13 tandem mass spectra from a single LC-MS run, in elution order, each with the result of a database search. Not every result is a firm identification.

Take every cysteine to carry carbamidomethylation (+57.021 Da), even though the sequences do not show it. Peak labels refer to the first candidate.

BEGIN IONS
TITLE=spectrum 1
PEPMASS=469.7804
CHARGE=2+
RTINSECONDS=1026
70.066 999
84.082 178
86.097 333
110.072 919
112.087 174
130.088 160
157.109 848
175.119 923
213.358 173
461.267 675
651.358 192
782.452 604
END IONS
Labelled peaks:
| m/z | ion |
|---|---|
| 70.066 | immonium P |
| 175.119 | y1 |
| 157.109 | y1-H2O |
| 461.267 | parent-NH3++ |
| 782.452 | y8 |
| 86.097 | immonium L/I |
| 651.358 | b7 |
| 112.087 | immonium R-NH3 |
Peptide call: RPAPASALR
Certainty: 90%
Next best: none found
Intensity explained: 77%

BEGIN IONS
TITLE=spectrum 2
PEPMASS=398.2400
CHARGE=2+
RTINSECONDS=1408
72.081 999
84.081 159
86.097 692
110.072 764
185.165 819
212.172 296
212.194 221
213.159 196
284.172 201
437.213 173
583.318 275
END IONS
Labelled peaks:
| m/z | ion |
|---|---|
| 72.081 | immonium V |
| 185.165 | a2 |
| 110.072 | immonium H |
| 86.097 | immonium L/I |
| 583.318 | y5 |
| 284.172 | y2 |
| 213.159 | b2 |
| 437.213 | internal-DALH |
| 84.081 | immonium K-NH3 |
Peptide call: VLDALHK
Certainty: 90%
Next best: none found
Intensity explained: 89%

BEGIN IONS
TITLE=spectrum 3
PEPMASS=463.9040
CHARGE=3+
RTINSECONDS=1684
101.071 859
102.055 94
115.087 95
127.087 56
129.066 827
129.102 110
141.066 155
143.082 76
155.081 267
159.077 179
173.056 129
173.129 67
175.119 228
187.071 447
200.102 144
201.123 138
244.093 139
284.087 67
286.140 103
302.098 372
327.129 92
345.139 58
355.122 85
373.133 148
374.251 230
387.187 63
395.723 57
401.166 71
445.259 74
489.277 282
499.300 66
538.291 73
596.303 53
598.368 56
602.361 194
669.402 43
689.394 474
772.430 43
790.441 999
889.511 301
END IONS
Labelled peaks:
| m/z | ion |
|---|---|
| 790.441 | y7 |
| 101.071 | a2 |
| 129.066 | b2 |
| 689.394 | y6 |
| 187.071 | internal-AD |
| 302.098 | internal-DGE |
| 889.511 | y8 |
| 489.277 | y4 |
| 374.251 | y3 |
| 175.119 | y1 |
| 602.361 | y5 |
| 159.077 | internal-AD-CO |
| 373.133 | internal-ADGE |
| 200.102 | b3 |
| 244.093 | internal-ADG |
| 201.123 | internal-VT |
| 173.056 | internal-DG |
| 286.140 | internal-GEV |
| 115.087 | internal-AA-CO |
| 102.055 | immonium E |
| 143.082 | internal-AA |
| 445.259 | y8++ |
| 538.291 | y10++ |
| 401.166 | internal-DGEV |
| 173.129 | internal-VT-CO |
| 284.087 | internal-DGE-H2O |
| 387.187 | internal-GEVT |
| 395.723 | y7++ |
| 772.430 | y7-H2O |
Peptide call: GAADGEVTSIDAKR
Certainty: 99%
Next best: none found
Intensity explained: 87%

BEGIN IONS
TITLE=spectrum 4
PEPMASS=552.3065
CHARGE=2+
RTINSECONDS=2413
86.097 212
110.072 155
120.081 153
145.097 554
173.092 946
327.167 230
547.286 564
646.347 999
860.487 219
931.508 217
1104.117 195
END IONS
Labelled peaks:
| m/z | ion |
|---|---|
| 646.347 | y6 |
| 173.092 | b2 |
| 547.286 | y5 |
| 145.097 | a2 |
| 327.167 | b4-H2O |
| 860.487 | y8 |
| 931.508 | y9 |
| 86.097 | immonium L/I |
Peptide call: TAATIVSGEVR
Certainty: 90%
Next best: none found
Intensity explained: 89%

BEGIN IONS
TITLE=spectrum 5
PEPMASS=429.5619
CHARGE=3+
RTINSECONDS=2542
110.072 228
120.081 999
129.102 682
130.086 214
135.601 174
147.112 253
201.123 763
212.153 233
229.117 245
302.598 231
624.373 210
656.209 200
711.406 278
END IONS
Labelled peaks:
| m/z | ion |
|---|---|
| 120.081 | immonium F |
| 201.123 | a2 |
| 129.102 | y1-H2O |
| 711.406 | y7 |
| 147.112 | y1 |
| 229.117 | b2 |
| 110.072 | immonium H |
| 130.086 | y1-NH3 |
| 624.373 | y6 |
Peptide call: VEEAFSGHALVK
Certainty: 90%
Next best: none found
Intensity explained: 82%

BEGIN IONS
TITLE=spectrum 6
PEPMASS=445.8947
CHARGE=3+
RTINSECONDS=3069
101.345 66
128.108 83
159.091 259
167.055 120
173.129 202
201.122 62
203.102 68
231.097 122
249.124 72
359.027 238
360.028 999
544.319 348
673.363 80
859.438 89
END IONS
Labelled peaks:
| m/z | ion |
|---|---|
| 544.319 | y5 |
| 159.091 | immonium W |
| 173.129 | a2 |
| 859.438 | y7 |
| 673.363 | y6 |
| 201.122 | b2 |
Peptide call: VTEFWEPSKGR
Certainty: 90%
Next best: none found
Intensity explained: 37%

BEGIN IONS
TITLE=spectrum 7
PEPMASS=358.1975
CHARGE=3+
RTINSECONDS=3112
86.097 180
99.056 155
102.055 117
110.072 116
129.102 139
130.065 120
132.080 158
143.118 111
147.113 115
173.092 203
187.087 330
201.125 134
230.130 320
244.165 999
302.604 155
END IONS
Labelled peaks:
| m/z | ion |
|---|---|
| 244.165 | y2 |
| 86.097 | immonium L/I |
| 129.102 | y1-H2O |
| 147.113 | y1 |
Peptide call: KDAGAWSIPK
Certainty: 60%
Next best: none found

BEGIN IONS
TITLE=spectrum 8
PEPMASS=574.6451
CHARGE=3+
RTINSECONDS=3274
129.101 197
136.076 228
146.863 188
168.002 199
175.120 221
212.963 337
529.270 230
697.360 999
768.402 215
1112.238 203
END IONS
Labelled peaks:
| m/z | ion |
|---|---|
| 697.360 | y7 |
| 529.270 | y5 |
| 175.120 | y1 |
| 768.402 | y8 |
Peptide call: VLAGATEAAAVAPAPAGER
Certainty: 60%
Next best: none found

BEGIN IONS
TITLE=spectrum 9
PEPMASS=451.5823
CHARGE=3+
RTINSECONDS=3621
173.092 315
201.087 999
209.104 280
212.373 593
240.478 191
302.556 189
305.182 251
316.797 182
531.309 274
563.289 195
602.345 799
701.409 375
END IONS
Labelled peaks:
| m/z | ion |
|---|---|
| 209.104 | b2 |
| 305.182 | y3 |
| 563.289 | b6 |
Peptide call: AHPGSLPQFITGK
Certainty: 90%
Next best: none found
Intensity explained: 16%

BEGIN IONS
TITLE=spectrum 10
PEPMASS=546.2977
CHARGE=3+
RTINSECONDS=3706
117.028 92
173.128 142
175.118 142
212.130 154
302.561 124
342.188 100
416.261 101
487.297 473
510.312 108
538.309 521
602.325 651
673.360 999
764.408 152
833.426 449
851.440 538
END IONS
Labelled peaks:
| m/z | ion |
|---|---|
| 673.360 | y6 |
| 602.325 | y5 |
| 851.440 | b9 |
| 538.309 | b6 |
| 487.297 | y4 |
| 833.426 | b9-H2O |
| 764.408 | b8 |
| 175.118 | y1 |
| 510.312 | a6 |
| 416.261 | y3 |
| 342.188 | b4 |
Peptide call: AGGRPVPESIADAIQR
Certainty: 99%
Next best: none found
Intensity explained: 89%

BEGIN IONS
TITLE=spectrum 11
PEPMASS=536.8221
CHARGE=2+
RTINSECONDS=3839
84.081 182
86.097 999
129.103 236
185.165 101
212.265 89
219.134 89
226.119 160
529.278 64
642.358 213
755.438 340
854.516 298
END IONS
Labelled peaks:
| m/z | ion |
|---|---|
| 86.097 | immonium L/I |
| 755.438 | b7 |
| 854.516 | b8 |
| 642.358 | b6 |
| 84.081 | immonium K-NH3 |
| 219.134 | y2 |
| 529.278 | b5 |
Peptide call: KQTNGLLVLS
Certainty: 90%
Next best: none found
Intensity explained: 79%

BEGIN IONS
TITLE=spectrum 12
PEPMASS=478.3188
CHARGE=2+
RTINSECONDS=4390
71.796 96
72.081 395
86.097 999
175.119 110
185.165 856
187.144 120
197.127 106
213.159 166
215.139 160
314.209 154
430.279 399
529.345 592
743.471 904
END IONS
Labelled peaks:
| m/z | ion |
|---|---|
| 86.097 | immonium L/I |
| 743.471 | y7 |
| 185.165 | a2 |
| 529.345 | y5 |
| 430.279 | y4 |
| 72.081 | immonium V |
| 213.159 | b2 |
| 215.139 | internal-LT |
| 314.209 | b3 |
| 187.144 | internal-LT-CO |
| 175.119 | y1 |
| 197.127 | internal-LT-H2O |
Peptide call: VLTLVIAAR
Certainty: 99%
Next best: none found
Intensity explained: 98%

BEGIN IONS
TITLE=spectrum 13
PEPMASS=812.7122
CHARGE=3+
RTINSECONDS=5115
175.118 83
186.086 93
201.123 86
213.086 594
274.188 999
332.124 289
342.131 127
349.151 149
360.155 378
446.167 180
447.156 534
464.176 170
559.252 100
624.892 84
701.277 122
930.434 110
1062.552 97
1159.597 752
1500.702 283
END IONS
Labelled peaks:
| m/z | ion |
|---|---|
| 274.188 | y2 |
| 1159.597 | y10 |
| 213.086 | internal-PD |
| 447.156 | b4-NH3 |
| 360.155 | internal-PDF |
| 332.124 | b3-NH3 |
| 1500.702 | y13 |
| 446.167 | b4-H2O |
| 464.176 | b4 |
| 349.151 | b3 |
| 342.131 | internal-PDE |
| 701.277 | internal-PDFPDE |
| 930.434 | y16++ |
| 559.252 | b5-H2O |
| 1062.552 | y9 |
| 186.086 | b2 |
| 201.123 | internal-SL |
| 175.118 | y1 |
Peptide call: QGYDIPDFPDEPSSLEEKDVR
Certainty: 90%
Next best: none found
Intensity explained: 98%

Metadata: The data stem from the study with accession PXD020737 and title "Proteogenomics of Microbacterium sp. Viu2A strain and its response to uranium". The sample analysed here came from Microbacterium sp. Experimental condition: strain: Viu2A. enzyme=trypsin. Instrument: Q Exactive HF.